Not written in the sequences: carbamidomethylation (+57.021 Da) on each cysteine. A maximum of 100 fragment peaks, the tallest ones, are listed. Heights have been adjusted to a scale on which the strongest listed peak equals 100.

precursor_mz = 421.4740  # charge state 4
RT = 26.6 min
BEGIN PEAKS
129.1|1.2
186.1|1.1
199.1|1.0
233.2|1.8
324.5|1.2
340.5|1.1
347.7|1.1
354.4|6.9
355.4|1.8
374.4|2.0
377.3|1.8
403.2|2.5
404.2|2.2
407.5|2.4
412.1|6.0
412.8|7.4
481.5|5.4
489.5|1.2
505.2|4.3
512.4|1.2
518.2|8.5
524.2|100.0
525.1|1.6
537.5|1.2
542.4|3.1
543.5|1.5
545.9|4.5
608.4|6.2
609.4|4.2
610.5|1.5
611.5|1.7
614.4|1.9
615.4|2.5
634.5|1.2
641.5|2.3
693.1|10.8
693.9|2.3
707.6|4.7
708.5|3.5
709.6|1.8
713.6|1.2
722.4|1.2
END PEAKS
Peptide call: IGKYMELTIEKSDR, probability 99%
Modifications: none; Elemental formula: C73H123N19O24S; Theoretical neutral mass: 1681.8709 Da; Explained intensity: 58%; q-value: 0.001; Protein's organism: Bacillus subtilis; Order not fixed by the main ion series: G2-K3, Y4-M5, L7-R14
Annotated peaks: y8^2 (481.5), y9^2 (545.9), y11^2 (693.1), y13^3 (524.2), y13-H2O^3 (518.2)

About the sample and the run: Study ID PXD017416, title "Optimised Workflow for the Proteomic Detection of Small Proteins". The sample is from Bacillus subtilis subsp. subtilis str. 168. Experimental condition: strain: 168 trp+; material: cells (intracellular proteins); extract: Arg-C digest; method: LTQ Orbitrap Elite, CID. The technique used to fragment the peptides was CID. Fragments were measured at unit resolution, so match them within 0.5 m/z.